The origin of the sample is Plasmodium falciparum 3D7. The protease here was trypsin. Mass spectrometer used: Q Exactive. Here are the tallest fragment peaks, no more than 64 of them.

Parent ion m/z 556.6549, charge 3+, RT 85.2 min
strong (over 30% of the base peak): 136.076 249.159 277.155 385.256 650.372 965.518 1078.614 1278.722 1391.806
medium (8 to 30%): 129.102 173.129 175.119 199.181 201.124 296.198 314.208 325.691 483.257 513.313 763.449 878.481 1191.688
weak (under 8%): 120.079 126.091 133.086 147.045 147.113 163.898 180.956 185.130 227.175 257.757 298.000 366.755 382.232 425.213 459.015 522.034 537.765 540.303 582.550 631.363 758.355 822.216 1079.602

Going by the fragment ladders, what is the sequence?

The precursor, m/z 556.6549 with charge state 3+, has neutral mass 1666.943 Da.

y series, read from the C-terminus, beginning at water plus a proton (19.018):
y1 175.119: +156.101 = R
y3 385.256: +210.137 = a gap, perhaps L/I + P
y4 513.313: +128.057 = Q
y5 650.372: +137.059 = H
y6 763.449: +113.077 = L/I
y7 878.481: +115.032 = D
y8 965.518: +87.037 = S
y9 1078.614: +113.096 = L/I
y10 1191.688: +113.074 = L/I
y11 1278.722: +87.034 = S
y12 1391.806: +113.084 = L/I
Taking the last y ion from MH+ leaves 276.14 = a gap, perhaps L/I + Y

That gives [276.14 Da]LSLLSDLHQ[210.137 Da]R; these steps do not settle the rest. L stands for leucine or isoleucine, which have the same mass.

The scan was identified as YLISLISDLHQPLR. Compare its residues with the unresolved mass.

276.14 = YL (calculated 276.147)
210.137 = PL (calculated 210.137)
Calculated mass 1666.941 Da; observed 1666.943 Da.

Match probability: 99%
Ion assignments:
Imm-Y	136.08
internal IS-CO	173.13
y1+	175.12
internal LI-CO	199.18
internal IS	201.12
internal LI	227.18
a2+	249.16
b2+	277.16
internal LIS-H2O	296.20
internal LIS	314.21
y5++	325.69
y6++	382.23
y3+	385.26
y8++	483.26
y4+	513.31
y5+	650.37
y6+	763.45
y7+	878.48
y8+	965.52
y9+	1078.61
y10+	1191.69
y11+	1278.72
y12+	1391.81